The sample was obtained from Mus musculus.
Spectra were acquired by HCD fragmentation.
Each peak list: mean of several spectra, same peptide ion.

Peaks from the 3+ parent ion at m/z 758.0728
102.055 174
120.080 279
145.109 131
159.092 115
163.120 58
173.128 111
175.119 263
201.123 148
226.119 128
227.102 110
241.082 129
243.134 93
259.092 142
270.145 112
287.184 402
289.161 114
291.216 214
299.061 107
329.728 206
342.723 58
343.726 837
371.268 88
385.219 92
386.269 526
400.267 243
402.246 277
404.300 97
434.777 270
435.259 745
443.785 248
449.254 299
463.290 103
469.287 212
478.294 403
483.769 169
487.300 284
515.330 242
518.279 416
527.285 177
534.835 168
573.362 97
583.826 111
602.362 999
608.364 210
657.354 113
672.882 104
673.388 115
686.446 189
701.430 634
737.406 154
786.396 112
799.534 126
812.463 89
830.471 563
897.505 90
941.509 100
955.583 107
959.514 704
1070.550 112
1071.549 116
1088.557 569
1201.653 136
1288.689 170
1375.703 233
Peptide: (itraq4)-K(itraq4)SS(ph)LISSLEEEVSILNR, probability 0.80; (itraq4)-K(itraq4)S(ph)SLISSLEEEVSILNR, probability 0.15
From protein: Nuclear mitotic apparatus protein 1 (Numa1, E9Q7G0)
Fragment annotation (best match): imm(E) (102.055); tag ion (145.109); IS-CO internal (173.128); y(1) (175.119); IS internal (201.123); EE-H2O internal (241.082); LE internal (243.134); EE internal (259.092); b(3)-H3PO4^2 (287.184); y(2) (289.161); b(4)-H3PO4^2 (343.726); y(3)-NH3 (385.219); b(5)-H3PO4^2 (400.267); y(3) (402.246); b(6)-H3PO4^2 (443.785); b(5)^2 (449.254); b(6)-H2O^2 (483.769); y(4) (515.330); b(7)-H2O^2 (527.285); b(3)-H3PO4 (573.362); b(8)-H2O^2 (583.826); y(5) (602.362); b(9)-H3PO4^2 (608.364); b(9)^2 (657.354); b(10)-H3PO4^2 (672.882); b(10)-H3PO4^2+i (673.388); b(4)-H3PO4 (686.446); y(6) (701.430); b(11)-H3PO4^2 (737.406); b(11)^2 (786.396); b(5)-H3PO4 (799.534); y(7)-H2O (812.463); y(7) (830.471); b(5) (897.505); y(8)-H2O (941.509); y(8) (959.514); y(9)-H2O (1070.550); y(9)-H2O+i (1071.549); y(9) (1088.557); y(10) (1201.653); y(11) (1288.689); y(12) (1375.703)